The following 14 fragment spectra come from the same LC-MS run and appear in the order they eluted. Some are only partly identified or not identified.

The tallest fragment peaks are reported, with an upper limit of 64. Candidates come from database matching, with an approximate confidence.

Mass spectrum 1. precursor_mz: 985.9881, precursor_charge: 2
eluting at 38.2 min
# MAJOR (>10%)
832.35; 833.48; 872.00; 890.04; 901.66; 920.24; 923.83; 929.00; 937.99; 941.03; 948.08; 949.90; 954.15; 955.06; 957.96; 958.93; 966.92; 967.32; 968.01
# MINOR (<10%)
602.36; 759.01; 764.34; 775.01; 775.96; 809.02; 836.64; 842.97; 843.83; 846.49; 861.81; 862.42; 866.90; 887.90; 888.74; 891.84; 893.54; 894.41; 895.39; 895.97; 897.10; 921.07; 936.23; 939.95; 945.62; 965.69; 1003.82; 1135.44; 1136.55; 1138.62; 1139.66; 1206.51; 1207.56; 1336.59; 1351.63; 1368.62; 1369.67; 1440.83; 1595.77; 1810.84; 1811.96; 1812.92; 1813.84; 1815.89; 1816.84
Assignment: (tmtpro)-ATGTEASTDTEAPTGTR selected as M+1
ID confidence: 0.60
Next best: none close
Precursor neutral mass: 1969.962 Da (M+1 peak)
Annotation:
602.36 y(6)
764.34 b(5)
832.35 y(8)
894.41 a(7)
1135.44 y(11)
1138.62 b(9)
1206.51 y(12)
1368.62 b(11)

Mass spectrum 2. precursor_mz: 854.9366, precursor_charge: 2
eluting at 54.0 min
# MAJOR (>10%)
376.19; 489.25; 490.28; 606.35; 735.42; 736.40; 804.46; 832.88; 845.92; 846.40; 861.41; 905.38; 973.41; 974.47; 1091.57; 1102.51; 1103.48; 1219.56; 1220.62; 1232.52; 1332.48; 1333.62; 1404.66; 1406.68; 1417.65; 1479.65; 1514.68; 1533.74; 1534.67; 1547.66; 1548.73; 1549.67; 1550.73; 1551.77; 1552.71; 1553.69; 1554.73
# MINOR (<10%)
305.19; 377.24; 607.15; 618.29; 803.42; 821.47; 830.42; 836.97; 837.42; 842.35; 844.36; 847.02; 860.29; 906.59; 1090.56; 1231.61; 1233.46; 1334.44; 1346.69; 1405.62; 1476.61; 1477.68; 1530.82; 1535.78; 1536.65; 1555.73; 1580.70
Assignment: (tmtpro)-ATEEIGGQEWQR selected as M+1
ID confidence: 0.98
Next best: none close
Elemental formula: C67[13C]7H115N19[15N]2O25 | Share of listed intensity explained: 22% | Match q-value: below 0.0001 | Protein's organism: Streptomyces formicae | Precursor neutral mass: 1707.859 Da (M+1 peak)
Annotation:
376.19 b(1)
377.24 b(1) 13C
489.25 y(3)
606.35 b(3)
618.29 y(4)
735.42 b(4)
736.40 b(4) 13C
803.42 y(6)
830.42 b(5)-H2O
842.35 y(7)-H2O
846.40 prec-NH3++
860.29 y(7)
905.38 b(6)
973.41 y(8)
1090.56 b(8)
1102.51 y(9)
1219.56 b(9)
1231.61 y(10)
1332.48 y(11)
1533.74 b(11)

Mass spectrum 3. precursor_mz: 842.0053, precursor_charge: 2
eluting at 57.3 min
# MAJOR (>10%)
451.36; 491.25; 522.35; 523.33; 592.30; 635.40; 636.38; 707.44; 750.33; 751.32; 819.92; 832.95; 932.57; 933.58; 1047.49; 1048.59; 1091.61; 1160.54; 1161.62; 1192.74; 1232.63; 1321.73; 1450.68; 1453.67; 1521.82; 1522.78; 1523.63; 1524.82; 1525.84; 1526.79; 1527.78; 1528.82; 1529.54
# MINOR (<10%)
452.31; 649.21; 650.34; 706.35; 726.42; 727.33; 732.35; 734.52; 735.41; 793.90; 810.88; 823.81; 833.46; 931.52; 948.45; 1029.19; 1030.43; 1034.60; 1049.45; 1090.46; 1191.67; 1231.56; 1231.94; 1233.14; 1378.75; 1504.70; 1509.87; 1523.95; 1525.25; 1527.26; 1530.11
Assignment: (tmtpro)-GETGTPTVIAK(tmtpro) selected as M+1
ID confidence: 0.99
Next best: none close
Elemental formula: C62[13C]14H130N14[15N]4O23 | Share of listed intensity explained: 28% | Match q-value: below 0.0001 | Protein's organism: Streptomyces formicae | Precursor neutral mass: 1681.996 Da (M+1 peak)
Annotation:
451.36 y(1)
452.31 y(1) 13C
491.25 b(2)
522.35 y(2)
523.33 y(2) 13C
592.30 b(3)
635.40 y(3)
649.21 b(4)
732.35 b(5)-H2O
734.52 y(4)
750.33 b(5)
833.46 prec-NH3++
932.57 y(6)
948.45 b(7)
1047.49 b(8)
1160.54 b(9)
1191.67 y(9)
1231.56 b(10)

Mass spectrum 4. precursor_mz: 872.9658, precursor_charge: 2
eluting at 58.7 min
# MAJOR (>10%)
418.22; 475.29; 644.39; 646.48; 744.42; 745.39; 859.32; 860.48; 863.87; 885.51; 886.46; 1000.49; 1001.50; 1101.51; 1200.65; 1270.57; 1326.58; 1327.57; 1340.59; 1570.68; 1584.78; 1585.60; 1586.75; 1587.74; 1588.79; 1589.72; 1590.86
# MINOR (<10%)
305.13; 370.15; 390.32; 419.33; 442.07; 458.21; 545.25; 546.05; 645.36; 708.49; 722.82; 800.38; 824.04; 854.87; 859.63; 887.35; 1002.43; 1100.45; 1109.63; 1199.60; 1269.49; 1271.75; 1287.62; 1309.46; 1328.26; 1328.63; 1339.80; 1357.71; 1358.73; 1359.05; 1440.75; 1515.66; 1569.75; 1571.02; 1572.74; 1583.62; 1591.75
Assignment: (tmtpro)-LGPGDDAAVVSAPDR selected as M+1
ID confidence: 0.99
Next best: none close
Elemental formula: C68[13C]7H123N19[15N]2O26 | Share of listed intensity explained: 34% | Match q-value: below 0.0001 | Protein's organism: Streptomyces formicae | Precursor neutral mass: 1743.917 Da (M+1 peak)
Annotation:
370.15 y(3)-NH3
390.32 a(1)
418.22 b(1)
419.33 b(1) 13C
458.21 y(4)
475.29 b(2)
545.25 y(5)
644.39 y(6)
744.42 b(5)
745.39 b(5) 13C
859.32 b(6)
885.51 y(9)
1000.49 y(10)
1001.50 b(8)
1002.43 b(8) 13C
1100.45 b(9)
1199.60 b(10)
1269.49 y(13)
1326.58 y(14)
1339.80 b(12)-H2O
1357.71 b(12)
1358.73 b(12) 13C
1569.75 b(14)

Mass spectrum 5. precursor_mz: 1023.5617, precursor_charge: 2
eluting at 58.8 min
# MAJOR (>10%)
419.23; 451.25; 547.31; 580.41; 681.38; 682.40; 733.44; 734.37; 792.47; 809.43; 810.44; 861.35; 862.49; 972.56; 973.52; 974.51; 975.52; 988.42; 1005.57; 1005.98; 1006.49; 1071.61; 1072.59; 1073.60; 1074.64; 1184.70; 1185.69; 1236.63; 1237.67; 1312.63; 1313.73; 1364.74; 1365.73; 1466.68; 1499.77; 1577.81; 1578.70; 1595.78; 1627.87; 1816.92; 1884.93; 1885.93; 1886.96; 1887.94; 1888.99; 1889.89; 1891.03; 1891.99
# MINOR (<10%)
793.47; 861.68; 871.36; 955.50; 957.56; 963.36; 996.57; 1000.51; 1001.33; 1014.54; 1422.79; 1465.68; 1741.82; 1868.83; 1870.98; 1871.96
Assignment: (tmtpro)-NQGEQLVYQ(deam)TEK(tmtpro)
ID confidence: 0.70
Next best: (tmtpro)-NQGEQ(deam)LVYQTEK(tmtpro) [0.10]; (tmtpro)-NQGEQLVYQTEK(tmtpro) selected as M+1 [0.10]
Deamidation and a 13C precursor both add about 1 Da.
Protein's organism: Streptomyces formicae | Precursor neutral mass: 2045.109 Da
Annotation under the best match:
419.23 b(1)
451.25 y(1)
547.31 b(2)
580.41 y(2)
681.38 y(3)
682.40 y(3) 13C
733.44 b(4)
734.37 b(4) 13C
792.47 y(4)-H2O
810.44 y(4)
861.35 b(5)
955.50 y(5)-H2O
957.56 b(6)-NH3
973.52 y(5)
1014.54 prec-H2O++
1072.59 y(6)
1073.60 b(7)
1185.69 y(7)
1236.63 b(8)
1313.73 y(8)
1365.73 b(9)
1466.68 b(10)
1499.77 y(10)
1577.81 b(11)-H2O
1578.70 b(11)-H2O 13C
1595.78 b(11)
1627.87 y(11)

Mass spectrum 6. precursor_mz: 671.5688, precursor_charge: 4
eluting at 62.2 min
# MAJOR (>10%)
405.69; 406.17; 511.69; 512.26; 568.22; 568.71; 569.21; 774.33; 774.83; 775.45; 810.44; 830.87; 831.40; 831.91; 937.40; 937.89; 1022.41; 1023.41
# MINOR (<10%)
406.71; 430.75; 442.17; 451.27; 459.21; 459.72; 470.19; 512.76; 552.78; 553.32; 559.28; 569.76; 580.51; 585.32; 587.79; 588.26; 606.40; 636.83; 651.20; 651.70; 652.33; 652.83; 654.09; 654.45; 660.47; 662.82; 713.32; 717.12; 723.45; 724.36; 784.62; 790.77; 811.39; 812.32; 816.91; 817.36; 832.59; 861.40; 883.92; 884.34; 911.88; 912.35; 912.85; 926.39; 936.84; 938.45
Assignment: (tmtpro)-EFAAHGWAEEDIPDPQDHGTR selected as M+1
ID confidence: 0.99
Next best: none close
Elemental formula: C111[13C]7H169N31[15N]2O39 | Share of listed intensity explained: 40% | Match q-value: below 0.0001 | Protein's organism: Streptomyces formicae | Precursor neutral mass: 2682.246 Da (M+1 peak)
Annotation:
405.69 y(7)++
470.19 y(4)
511.69 y(9)++
553.32 a(2)
568.71 y(10)++
585.32 y(5)
713.32 y(6)
723.45 b(4)
774.83 b(11)++
810.44 y(7)
811.39 y(7) 13C
830.87 b(12)++
937.40 b(14)++
1022.41 y(9)

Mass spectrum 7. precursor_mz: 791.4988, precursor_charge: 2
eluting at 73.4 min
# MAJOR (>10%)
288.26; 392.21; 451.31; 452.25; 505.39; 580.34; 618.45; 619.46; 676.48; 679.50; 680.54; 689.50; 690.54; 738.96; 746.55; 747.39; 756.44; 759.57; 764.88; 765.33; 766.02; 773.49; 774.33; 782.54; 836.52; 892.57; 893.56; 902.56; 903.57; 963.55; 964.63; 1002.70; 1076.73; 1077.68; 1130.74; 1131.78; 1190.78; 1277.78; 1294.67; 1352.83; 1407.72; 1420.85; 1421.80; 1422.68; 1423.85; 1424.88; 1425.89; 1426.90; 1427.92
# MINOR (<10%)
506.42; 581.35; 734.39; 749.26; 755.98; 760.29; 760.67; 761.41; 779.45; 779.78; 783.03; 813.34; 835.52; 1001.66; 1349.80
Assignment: (tmtpro)-SLLAGGVVEK(tmtpro) selected as M+1
ID confidence: 0.99
Next best: none close
Elemental formula: C59[13C]14H127N13[15N]4O20 | Share of listed intensity explained: 25% | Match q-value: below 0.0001 | Protein's organism: Streptomyces formicae | Precursor neutral mass: 1580.983 Da (M+1 peak)
Annotation:
392.21 b(1)
451.31 y(1)
452.25 y(1) 13C
505.39 b(2)
506.42 b(2) 13C
580.34 y(2)
581.35 y(2) 13C
618.45 b(3)
619.46 b(3) 13C
679.50 y(3)
689.50 b(4)
746.55 b(5)
760.29 y(4)-H2O
761.41 y(4)-NH3
835.52 y(5)
892.57 y(6)
902.56 b(7)
963.55 y(7)
1001.66 b(8)
1076.73 y(8)
1130.74 b(9)

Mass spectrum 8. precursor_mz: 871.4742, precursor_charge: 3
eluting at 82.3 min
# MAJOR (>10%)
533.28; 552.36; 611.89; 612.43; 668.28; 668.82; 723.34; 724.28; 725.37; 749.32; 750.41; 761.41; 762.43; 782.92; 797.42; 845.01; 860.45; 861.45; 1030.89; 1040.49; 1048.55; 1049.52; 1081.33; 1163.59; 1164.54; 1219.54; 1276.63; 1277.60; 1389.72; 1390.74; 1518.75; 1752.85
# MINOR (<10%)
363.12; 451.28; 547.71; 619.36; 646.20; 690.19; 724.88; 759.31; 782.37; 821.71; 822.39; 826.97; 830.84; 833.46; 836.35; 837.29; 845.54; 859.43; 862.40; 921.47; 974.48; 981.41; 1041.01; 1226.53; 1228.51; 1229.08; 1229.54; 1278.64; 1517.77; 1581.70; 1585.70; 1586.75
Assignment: (tmtpro)-DGAAAAVPHQLIDSTTLLGSVDR selected as M+1
ID confidence: 0.98
Next best: none close
Elemental formula: C106[13C]7H188N30[15N]2O38 | Share of listed intensity explained: 50% | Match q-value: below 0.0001 | Protein's organism: Streptomyces formicae | Precursor neutral mass: 2611.401 Da (M+1 peak)
Annotation:
533.28 y(5)
547.71 b(9)++
552.36 y(15)+++
619.36 b(4)
646.20 y(6)
668.82 b(11)++
724.88 b(12)++
750.41 y(14)-H2O++
761.41 b(6)
762.43 b(6) 13C
782.92 b(13)++
860.45 y(8) or b(7)
974.48 b(17)-H2O++
1040.49 b(18)++
1048.55 y(10)
1049.52 y(10) 13C
1163.59 y(11)
1164.54 y(11) 13C
1219.54 b(22)++
1276.63 y(12)
1277.60 y(12) 13C
1389.72 y(13)
1517.77 y(14)

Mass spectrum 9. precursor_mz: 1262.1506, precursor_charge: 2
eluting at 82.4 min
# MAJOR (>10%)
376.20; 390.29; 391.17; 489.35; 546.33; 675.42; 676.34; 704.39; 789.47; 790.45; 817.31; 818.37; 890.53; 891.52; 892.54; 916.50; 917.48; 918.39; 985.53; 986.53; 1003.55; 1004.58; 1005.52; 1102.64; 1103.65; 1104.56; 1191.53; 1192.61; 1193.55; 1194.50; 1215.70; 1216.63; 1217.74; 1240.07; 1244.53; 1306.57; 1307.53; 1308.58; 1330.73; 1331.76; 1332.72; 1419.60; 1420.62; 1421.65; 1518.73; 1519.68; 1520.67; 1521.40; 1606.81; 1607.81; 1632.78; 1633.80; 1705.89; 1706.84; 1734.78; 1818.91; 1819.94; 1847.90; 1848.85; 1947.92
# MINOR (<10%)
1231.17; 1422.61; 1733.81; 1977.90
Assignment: (tmtpro)-ALGEN(deam)TIVLDC(cam)DVLQADGGTR selected as M+1
ID confidence: 0.50
Next best: (tmtpro)-ALGENTIVLDC(cam)DVLQADGGTR selected as M+2 [0.40]
Deamidation and a 13C precursor both add about 1 Da.
Protein's organism: Streptomyces formicae | Precursor neutral mass: 2522.287 Da (M+1 peak)
Annotation under the best match:
376.20 b(1)
390.29 y(4)
391.17 y(4) 13C
489.35 b(2)
546.33 b(3)
675.42 b(4)
676.34 b(4) 13C
704.39 y(7)
790.45 b(5)
817.31 y(8)
891.52 b(6)
892.54 b(6) 13C
916.50 y(9)
1004.58 b(7)
1005.52 b(7) 13C
1103.65 b(8)
1104.56 b(8) 13C
1191.53 y(11)
1306.57 y(12)
1331.76 b(10)
1332.72 b(10) 13C
1419.60 y(13)
1518.73 y(14)
1606.81 b(12)
1607.81 b(12) 13C
1705.89 b(13)
1818.91 b(14)
1847.90 y(17)

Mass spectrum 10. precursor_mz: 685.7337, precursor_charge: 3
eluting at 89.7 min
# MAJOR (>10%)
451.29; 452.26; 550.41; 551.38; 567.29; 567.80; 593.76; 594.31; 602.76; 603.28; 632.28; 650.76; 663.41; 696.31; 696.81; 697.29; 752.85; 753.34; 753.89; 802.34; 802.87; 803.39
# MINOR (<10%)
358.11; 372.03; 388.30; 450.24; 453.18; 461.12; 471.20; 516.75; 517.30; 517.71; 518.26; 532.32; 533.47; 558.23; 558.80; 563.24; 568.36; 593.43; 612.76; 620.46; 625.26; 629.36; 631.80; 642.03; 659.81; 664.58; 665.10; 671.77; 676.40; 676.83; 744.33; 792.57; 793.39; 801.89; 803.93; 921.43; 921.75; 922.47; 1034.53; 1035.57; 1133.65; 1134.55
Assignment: (tmtpro)-C(cam)QGTGLLVEELVK(tmtpro) selected as M+1
ID confidence: 0.70
Next best: (tmtpro)-C(cam)Q(deam)GTGLLVEELVK(tmtpro) [0.30]
Deamidation and a 13C precursor both add about 1 Da.
Protein's organism: Streptomyces formicae | Precursor neutral mass: 2054.179 Da (M+1 peak)
Annotation under the best match:
451.29 y(1)
452.26 y(1) 13C
550.41 y(2)
551.38 y(2) 13C
567.29 b(8)++ or y(7)++
593.43 b(2)
631.80 b(9)++
663.41 y(3)
696.81 b(10)++
753.34 b(11)++
792.57 y(4)
802.87 b(12)++
1034.53 b(7)

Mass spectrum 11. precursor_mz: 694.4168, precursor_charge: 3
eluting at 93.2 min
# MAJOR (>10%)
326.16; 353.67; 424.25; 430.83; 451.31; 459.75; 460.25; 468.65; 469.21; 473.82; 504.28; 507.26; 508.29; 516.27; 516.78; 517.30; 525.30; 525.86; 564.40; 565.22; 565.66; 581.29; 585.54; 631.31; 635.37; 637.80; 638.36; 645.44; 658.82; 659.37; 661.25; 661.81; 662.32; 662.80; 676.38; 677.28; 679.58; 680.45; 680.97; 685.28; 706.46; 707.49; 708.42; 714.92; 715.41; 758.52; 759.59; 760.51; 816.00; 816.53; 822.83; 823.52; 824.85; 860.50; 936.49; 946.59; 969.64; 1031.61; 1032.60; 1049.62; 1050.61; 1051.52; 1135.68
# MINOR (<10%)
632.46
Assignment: (tmtpro)-AAFLASALPDLPTGK(tmtpro) selected as M+1
ID confidence: 0.90
Next best: none close
Elemental formula: C84[13C]14H160N18[15N]4O26 | Share of listed intensity explained: 32% | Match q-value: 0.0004 | Protein's organism: Streptomyces formicae | Precursor neutral mass: 2080.229 Da (M+1 peak)
Annotation:
451.31 y(1)
459.75 b(7)-H2O++
468.65 b(7)++
508.29 y(2)
516.27 y(7)++
525.30 b(8)++
631.31 b(10)++
706.46 y(4)
936.49 b(7)
1031.61 y(7)
1032.60 y(7) 13C
1049.62 b(8)

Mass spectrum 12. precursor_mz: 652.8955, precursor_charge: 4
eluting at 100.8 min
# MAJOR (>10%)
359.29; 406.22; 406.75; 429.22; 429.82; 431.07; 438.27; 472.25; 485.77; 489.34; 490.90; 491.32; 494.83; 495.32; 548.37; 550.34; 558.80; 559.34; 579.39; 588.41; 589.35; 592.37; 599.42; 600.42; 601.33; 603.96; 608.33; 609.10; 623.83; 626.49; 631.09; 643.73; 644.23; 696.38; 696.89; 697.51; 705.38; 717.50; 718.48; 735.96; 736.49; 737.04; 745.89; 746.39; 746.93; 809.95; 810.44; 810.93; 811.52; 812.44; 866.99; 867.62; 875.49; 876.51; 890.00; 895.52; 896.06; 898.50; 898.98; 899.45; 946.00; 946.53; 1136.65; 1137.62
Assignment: (tmtpro)-LAVETGLQVVRPDLPLELIAR selected as M+2
ID confidence: 0.95
Next best: none close
Elemental formula: C112[13C]7H205N29[15N]2O33 | Share of listed intensity explained: 33% | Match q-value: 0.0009 | Protein's organism: Streptomyces formicae | Precursor neutral mass: 2607.553 Da (M+2 peak)
Annotation:
359.29 y(3)
472.25 y(4)
489.34 b(2)
588.41 b(3)
589.35 b(3) 13C
631.09 y(17)+++
696.89 y(12)++
717.50 b(4)
718.48 b(4) 13C
735.96 b(11)++
746.39 y(13)++
810.44 y(14)++
866.99 y(15)++
875.49 b(6)
876.51 b(6) 13C
895.52 y(16)++
898.98 b(14)++
1136.65 y(10)

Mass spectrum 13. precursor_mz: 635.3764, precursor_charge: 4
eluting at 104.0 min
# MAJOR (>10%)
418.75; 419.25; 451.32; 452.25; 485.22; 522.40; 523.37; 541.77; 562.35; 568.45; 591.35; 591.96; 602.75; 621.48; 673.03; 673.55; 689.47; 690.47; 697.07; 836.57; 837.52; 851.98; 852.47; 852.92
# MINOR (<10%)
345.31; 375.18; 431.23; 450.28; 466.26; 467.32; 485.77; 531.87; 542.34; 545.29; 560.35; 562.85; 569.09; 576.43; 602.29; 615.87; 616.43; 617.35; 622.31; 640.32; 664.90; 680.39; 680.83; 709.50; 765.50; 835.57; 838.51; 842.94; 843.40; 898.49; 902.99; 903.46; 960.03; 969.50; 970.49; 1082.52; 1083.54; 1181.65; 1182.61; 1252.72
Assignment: (tmtpro)-LSALFPEGGEVTVEALVAK(tmtpro)
ID confidence: 0.90
Next best: none close
Elemental formula: C104[13C]14H194N22[15N]4O34 | Share of listed intensity explained: 45% | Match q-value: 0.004 | Protein's organism: Streptomyces formicae | Precursor neutral mass: 2537.476 Da
Annotation:
451.32 y(1)
452.25 y(1) 13C
522.40 y(2)
523.37 y(2) 13C
560.35 b(8)++
576.43 b(3)
617.35 y(9)++
621.48 y(3)
622.31 y(3) 13C
689.47 b(4)
690.47 b(4) 13C
836.57 b(5)
837.52 b(5) 13C
851.98 y(14)++
902.99 b(15)++

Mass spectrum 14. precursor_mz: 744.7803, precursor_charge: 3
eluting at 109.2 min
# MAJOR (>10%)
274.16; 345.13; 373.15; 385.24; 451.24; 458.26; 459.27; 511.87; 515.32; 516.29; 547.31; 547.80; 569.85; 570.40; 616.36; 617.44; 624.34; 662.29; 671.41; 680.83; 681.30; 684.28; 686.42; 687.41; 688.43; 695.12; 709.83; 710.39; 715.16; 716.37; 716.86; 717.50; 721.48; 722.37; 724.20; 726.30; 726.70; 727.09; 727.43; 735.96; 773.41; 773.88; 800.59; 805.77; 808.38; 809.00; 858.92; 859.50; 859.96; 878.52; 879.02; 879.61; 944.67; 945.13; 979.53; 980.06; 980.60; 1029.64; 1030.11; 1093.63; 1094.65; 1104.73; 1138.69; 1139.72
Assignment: (tmtpro)-VAFVPFGAPGLALATGLAVR selected as M+1
ID confidence: 0.99
Next best: none close
Elemental formula: C100[13C]7H172N24[15N]2O25 | Share of listed intensity explained: 45% | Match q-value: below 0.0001 | Protein's organism: Streptomyces formicae | Precursor neutral mass: 2231.319 Da (M+1 peak)
Annotation:
274.16 y(2)
345.13 y(3)
458.26 y(4)
511.87 b(7)++
515.32 y(5)
569.85 y(12)++
616.36 y(6)
617.44 y(6) 13C
624.34 b(10)++
680.83 b(11)++
687.41 y(7)
716.37 b(12)++
721.48 b(4)
722.37 b(4) 13C
773.41 b(13)++
800.59 y(8)
805.77 y(17)++
808.38 b(14)++
859.50 b(15)++
879.02 y(18)++
980.06 b(18)++
1093.63 b(8)
1094.65 b(8) 13C
1138.69 y(12)

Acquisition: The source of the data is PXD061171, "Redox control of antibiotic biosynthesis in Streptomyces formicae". The sample derives from Streptomyces formicae. Experimental condition: material: whole-cell biomass; medium: SFM agar; time: 5 days growth. Digest: trypsin. Instrument used: Orbitrap Eclipse. Fragmentation used: CID. Fragment masses are of low resolution, good to about 0.5 m/z.